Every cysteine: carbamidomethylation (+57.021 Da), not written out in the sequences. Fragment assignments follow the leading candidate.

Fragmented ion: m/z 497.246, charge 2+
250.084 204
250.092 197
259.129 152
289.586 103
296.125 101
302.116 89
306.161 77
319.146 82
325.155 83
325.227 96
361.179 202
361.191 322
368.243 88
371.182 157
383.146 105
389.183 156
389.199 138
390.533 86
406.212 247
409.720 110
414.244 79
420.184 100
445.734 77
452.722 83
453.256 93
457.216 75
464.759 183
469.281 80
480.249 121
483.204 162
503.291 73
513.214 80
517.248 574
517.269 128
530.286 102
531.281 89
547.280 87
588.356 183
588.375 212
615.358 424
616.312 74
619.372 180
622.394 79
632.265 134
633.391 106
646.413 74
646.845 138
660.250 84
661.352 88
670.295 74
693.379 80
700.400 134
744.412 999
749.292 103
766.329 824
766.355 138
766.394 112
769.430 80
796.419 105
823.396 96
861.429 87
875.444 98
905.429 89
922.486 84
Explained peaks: 744.412 = b7; 766.329 = y7; 517.248 = int. PSGFQ; 250.084 = y2; 389.183 = int. PSGF; 749.292 = y7-NH3; 325.227 = b3; 452.722 = b8++; 469.281 = b5
Likeliest peptide: KVPSGFQCA - 95%
Modified residues: only the fixed ones | Elemental formula: C43H68N12O13S | Monoisotopic mass: 992.4750 Da | Explained intensity: 32% | Bonds covered: 5 of 8 | Protein match: Lipid transfer protein EARLI 1 (EARLI1, Q39176) | Location: 160-168 | Species: Arabidopsis thaliana | Precursor neutral mass: 992.477 Da | Residues whose order the peaks leave open: K1-V2, S4-G5, F6-Q7

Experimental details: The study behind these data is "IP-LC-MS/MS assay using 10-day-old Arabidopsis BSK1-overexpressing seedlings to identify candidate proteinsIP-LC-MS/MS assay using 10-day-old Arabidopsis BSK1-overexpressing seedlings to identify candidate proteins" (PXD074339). Sample source (organism): Arabidopsis thaliana. Conditions of this sample: material: seedlings; time: 10 days; extract: anti-GFP immunoprecipitation. Cleaved with trypsin. Fragmentation: CID; instrument: timsTOF Pro.